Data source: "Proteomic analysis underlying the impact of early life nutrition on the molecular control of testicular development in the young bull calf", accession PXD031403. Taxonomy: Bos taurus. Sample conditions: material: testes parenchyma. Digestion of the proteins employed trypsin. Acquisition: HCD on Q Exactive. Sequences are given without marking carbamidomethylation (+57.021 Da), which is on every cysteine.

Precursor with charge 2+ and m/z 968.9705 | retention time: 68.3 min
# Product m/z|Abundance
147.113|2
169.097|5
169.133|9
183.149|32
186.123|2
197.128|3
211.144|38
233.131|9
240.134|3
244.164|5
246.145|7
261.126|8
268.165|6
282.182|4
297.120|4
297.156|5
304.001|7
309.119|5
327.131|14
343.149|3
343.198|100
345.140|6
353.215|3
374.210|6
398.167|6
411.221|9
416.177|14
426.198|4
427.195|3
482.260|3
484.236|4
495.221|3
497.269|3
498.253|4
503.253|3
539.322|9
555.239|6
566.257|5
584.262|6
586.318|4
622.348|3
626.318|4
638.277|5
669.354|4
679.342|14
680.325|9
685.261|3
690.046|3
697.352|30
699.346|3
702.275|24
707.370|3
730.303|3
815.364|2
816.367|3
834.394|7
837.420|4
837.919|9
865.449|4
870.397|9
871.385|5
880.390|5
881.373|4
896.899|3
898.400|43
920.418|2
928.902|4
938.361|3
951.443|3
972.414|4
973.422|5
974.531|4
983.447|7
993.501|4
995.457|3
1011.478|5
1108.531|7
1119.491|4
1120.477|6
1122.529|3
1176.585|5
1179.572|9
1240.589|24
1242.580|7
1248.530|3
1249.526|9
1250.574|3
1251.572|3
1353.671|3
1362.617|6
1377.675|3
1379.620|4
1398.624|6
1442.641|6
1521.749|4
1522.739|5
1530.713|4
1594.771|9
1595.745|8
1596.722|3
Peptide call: ESQAPALPAQEEM(ox)PVPLGG (very high, 99%)
Elemental formula: C83H133N21O30S
Theoretical neutral mass: 1935.9248 Da
Precursor error: +0.9 ppm
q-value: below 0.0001
Protein: Apolipoprotein A-IV (APOA4, Q32PJ2)
Protein positions: 362-380
Residues the ladder does not order: E1-Q3, P5-A6, P8-A9, P14-V15, L17-G19
Peak assignments: 240.134 [internal APA], 246.145 [y3], 268.165 [internal PLG], 282.182 [internal PAL], 297.156 [internal QAP], 327.131 [b3-H2O], 343.198 [y4], 345.140 [b3], 353.215 [internal APAL], 398.167 [b4-H2O], 416.177 [b4], 426.198 [internal PAQE], 495.221 [b5-H2O], 539.322 [y6], 555.239 [internal PAQEE], 566.257 [b6-H2O], 584.262 [b6], 669.354 [a7], 679.342 [b7-H2O], 680.325 [b7-NH3], 697.352 [b7], 702.275 [internal PAQEEM(ox)], 865.449 [b9], 993.501 [b10], 1122.529 [b11], 1176.585 [y12-CH4SO], 1240.589 [y12], 1251.572 [b12], 1353.671 [y13], 1398.624 [b13], 1521.749 [y15]